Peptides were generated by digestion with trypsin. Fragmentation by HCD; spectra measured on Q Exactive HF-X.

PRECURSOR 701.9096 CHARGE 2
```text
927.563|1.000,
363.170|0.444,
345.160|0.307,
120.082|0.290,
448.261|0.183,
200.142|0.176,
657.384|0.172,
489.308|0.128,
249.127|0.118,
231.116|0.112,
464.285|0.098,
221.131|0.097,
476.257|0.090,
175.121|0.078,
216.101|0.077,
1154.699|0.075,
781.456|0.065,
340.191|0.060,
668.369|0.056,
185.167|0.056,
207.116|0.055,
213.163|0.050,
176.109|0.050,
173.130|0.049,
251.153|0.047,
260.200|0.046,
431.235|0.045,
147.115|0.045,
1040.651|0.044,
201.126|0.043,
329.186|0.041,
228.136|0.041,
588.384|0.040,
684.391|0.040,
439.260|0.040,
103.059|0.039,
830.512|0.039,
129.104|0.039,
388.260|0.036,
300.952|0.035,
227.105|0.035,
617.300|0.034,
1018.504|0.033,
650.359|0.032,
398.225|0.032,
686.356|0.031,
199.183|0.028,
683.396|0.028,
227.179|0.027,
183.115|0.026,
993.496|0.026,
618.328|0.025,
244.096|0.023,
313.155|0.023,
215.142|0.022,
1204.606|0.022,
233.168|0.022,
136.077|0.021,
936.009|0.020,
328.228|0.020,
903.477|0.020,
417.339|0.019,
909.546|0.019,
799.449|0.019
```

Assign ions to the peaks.
147.115 -> y1; 260.200 -> y2; 388.260 -> y3; 489.308 -> y4; 588.384 -> y5; 830.512 -> y7; 927.563 -> y8; 464.285 -> y8^2; 1040.651 -> y9; 1154.699 -> y10; 249.127 -> b2; 363.170 -> b3; 476.257 -> b4; 129.104 -> y1-H2O; 909.546 -> y8-H2O; 231.116 -> b2-H2O; 345.160 -> b3-H2O; 221.131 -> a2; 448.261 -> a4; 185.167 -> internal LV-CO; 200.142 -> internal NI-CO; 213.163 -> internal LV; 216.101 -> internal TN; 227.105 -> internal PE; 228.136 -> internal NI; 329.186 -> internal TNI; 340.191 -> internal IPE; 439.260 -> internal PELV; 668.369 -> internal PELVTQ; 120.082 -> immonium F

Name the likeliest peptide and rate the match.
1. FTNIPELVTQLK | very strong, 99%
Looks chimeric with: SLSVDWVLDASGR, charge 2, m/z 702.87; its peaks: 175.121 -> y1; 201.126 -> b2; 618.328 -> y6; 903.477 -> y8; 1018.504 -> y9; 1204.606 -> y11